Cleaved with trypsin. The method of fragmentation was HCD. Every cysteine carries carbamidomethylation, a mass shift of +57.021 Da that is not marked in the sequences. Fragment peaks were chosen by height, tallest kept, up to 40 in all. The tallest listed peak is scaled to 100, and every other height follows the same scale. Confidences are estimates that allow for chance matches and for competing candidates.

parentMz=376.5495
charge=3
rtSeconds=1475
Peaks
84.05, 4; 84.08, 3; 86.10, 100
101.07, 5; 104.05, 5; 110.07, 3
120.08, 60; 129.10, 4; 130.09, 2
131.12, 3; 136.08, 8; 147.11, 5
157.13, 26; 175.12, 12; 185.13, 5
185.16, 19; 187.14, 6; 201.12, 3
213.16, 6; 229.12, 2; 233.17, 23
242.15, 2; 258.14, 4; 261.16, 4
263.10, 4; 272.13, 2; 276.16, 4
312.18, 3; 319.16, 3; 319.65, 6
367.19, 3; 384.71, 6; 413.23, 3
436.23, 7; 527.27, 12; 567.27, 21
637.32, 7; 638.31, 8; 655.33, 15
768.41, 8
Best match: FIVLQNTHR
Certainty: secure
Modifications: none
Molecular formula: C51H82N16O13
Intensity explained: 71%
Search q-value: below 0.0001
Neutral mass: 1126.627 Da
Identified fragments: 86.10: Imm-L/I; 120.08: Imm-F; 233.17: a2; 185.16: internal IV-28; 655.33: y5; 175.12: y1; 527.27: y4; 768.41: y6; 637.32: y5-18; 384.71: y6(2+); 319.65: y5-17(2+); 213.16: internal IV; 101.07: Imm-Q; 84.05: Imm-Q-17; 261.16: b2; 319.16: y5-18(2+); 413.23: y3; 110.07: Imm-H; 312.18: y2; 242.15: internal LQ